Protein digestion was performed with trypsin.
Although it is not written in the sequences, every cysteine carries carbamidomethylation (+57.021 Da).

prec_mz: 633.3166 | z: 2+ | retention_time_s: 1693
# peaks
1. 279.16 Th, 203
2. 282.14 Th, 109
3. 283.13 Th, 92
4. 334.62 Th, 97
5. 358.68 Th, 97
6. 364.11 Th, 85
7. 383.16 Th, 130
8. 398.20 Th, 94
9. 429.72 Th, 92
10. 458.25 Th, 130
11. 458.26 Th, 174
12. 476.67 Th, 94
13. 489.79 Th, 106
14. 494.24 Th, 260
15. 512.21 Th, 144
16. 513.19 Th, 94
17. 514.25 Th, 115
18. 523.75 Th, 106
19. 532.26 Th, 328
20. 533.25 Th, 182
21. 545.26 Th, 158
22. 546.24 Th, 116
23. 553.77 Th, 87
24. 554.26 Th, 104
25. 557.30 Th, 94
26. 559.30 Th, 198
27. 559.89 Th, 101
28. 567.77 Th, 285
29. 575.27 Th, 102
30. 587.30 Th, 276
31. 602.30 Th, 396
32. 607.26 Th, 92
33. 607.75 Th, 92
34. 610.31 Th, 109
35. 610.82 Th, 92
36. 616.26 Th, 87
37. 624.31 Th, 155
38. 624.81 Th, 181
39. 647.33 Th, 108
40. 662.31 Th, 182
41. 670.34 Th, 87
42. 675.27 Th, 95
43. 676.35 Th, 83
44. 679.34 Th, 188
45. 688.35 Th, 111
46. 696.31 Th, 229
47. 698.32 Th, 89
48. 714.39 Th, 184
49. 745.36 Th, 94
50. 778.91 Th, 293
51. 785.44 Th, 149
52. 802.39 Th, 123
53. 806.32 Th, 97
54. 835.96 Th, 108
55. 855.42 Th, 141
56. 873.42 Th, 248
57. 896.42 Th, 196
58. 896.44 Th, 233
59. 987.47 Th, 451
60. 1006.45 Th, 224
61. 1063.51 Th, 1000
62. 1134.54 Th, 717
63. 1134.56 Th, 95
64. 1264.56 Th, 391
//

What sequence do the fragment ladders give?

Precursor (2+) at m/z 633.3166: neutral mass 1264.619 Da.

We read the b series from the N-terminus, starting from a proton (1.007):
b ion 458.26: +457.25 = residues left unassigned
b ion 587.30: +129.04 = E
b ion 688.35: +101.05 = T
b ion 745.36: +57.01 = G
b ion 802.39: +57.03 = G
b ion 873.42: +71.03 = A
b ion 987.47: +114.05 = N
b ion 1134.54: +147.07 = F
From the last b ion to the whole peptide (MH+ - H2O): 113.08 = L/I

These singly charged ions give only part of the sequence: {457.25}ETGGANFL. Each L may be isoleucine.

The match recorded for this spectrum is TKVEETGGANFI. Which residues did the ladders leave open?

457.25 Da is TKVE, whose residues add up to 457.254.
Its calculated mass is 1264.630 Da, and the precursor gives 1264.619.

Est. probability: 99%
Assignments: y2 at 279.16, b4 at 458.26, b10^2 at 494.24, b11^2 at 567.77, b5 at 587.30, parent-H2O^2 at 624.31, parent-NH3^2 at 624.81, y7-NH3 at 662.31, b6-H2O at 670.34, y7 at 679.34, b6 at 688.35, b7 at 745.36, b8 at 802.39, b9-H2O at 855.42, b9 at 873.42, b10 at 987.47, b11 at 1134.54